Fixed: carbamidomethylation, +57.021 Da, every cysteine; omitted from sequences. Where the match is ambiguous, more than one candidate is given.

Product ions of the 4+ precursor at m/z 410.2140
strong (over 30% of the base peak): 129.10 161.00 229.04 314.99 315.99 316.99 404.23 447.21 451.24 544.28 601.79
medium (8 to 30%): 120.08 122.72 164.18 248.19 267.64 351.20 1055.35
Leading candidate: KGIHDADAEARVEAR, probability 90%
Modifications: none; Share of listed intensity explained: 27%; Backbone bonds with an ion: 5 of 14; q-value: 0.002; Protein match: CLIP-associating protein 2 (CLASP2, O75122); Residues: 261-275; Protein's organism: Homo sapiens; Precursor neutral mass: 1636.827 Da
Ion assignments: {"351.20": "y6++", "451.24": "y8++", "544.28": "y10++", "601.79": "y11++", "447.21": "y12+++", "267.64": "b5-NH3++"}

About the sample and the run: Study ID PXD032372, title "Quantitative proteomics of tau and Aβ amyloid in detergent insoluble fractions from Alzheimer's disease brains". Species: Homo sapiens. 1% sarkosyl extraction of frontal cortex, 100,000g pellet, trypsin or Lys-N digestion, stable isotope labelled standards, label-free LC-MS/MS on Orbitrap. The sample: material: frontal cortex; clinical group: Alzheimer's disease. The proteins had been digested by Lys-N. Recorded with HCD fragmentation (instrument: Orbitrap Eclipse).